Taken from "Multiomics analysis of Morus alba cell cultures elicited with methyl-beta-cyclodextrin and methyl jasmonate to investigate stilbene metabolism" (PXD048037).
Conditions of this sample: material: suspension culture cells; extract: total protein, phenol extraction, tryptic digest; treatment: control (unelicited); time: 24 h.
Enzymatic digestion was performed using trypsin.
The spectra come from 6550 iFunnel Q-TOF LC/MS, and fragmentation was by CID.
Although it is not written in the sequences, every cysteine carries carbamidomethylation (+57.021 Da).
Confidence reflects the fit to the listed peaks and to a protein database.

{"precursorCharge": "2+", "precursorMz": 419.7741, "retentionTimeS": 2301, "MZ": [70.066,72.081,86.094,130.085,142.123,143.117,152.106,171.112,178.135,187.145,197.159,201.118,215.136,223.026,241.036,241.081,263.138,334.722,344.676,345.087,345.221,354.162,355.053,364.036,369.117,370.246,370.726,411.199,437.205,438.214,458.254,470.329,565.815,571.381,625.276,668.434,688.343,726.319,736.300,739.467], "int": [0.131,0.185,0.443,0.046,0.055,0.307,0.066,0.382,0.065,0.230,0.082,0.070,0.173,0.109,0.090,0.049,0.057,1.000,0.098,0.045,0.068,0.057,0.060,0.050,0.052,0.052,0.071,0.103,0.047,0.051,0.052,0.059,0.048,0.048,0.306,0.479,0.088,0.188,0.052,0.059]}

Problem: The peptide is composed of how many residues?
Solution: 8 residues long.

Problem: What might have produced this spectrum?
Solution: VAPTPLLK
How sure: probable, 90%

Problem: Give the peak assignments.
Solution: [(470.33, "y4"), (571.38, "y5"), (668.43, "y6"), (334.72, "y6++"), (739.47, "y7"), (370.25, "y7++"), (171.11, "b2"), (130.09, "y1-NH3"), (143.12, "a2"), (70.07, "imm P"), (72.08, "imm V"), (86.09, "imm L/I")]